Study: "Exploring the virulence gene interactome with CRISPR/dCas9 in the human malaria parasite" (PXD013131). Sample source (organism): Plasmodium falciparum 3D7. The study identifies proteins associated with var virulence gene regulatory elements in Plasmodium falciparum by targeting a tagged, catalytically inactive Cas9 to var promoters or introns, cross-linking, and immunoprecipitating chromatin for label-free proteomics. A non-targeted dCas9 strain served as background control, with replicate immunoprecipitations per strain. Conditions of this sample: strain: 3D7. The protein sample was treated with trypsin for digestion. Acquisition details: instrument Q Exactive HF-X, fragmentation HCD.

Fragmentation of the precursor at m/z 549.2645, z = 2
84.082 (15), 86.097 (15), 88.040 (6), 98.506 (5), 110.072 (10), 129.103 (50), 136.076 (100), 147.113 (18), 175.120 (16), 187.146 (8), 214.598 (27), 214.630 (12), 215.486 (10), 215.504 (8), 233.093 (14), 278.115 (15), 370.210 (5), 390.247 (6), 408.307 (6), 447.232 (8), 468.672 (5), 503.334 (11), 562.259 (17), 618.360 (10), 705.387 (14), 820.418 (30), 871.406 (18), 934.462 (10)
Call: YNDSDLSKR 0.99
Chemical formula: C45H72N14O18
Calculated mass: 1096.5149 Da
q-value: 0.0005
From protein: RNA-binding protein, putative (PF3D7_1004400, Q8IJZ3)
Protein's organism: Plasmodium falciparum
Measured neutral mass: 1096.514 Da
Stretches of unproven order: S7-K8
Peaks accounted for: imm(K-NH3) 84.082, imm(L/I) 86.097, imm(D) 88.040, imm(Y) 136.076, y1 175.120, b2 278.115, y3 390.247, y4 503.334, y5 618.360, y6 705.387, y7 820.418, y8 934.462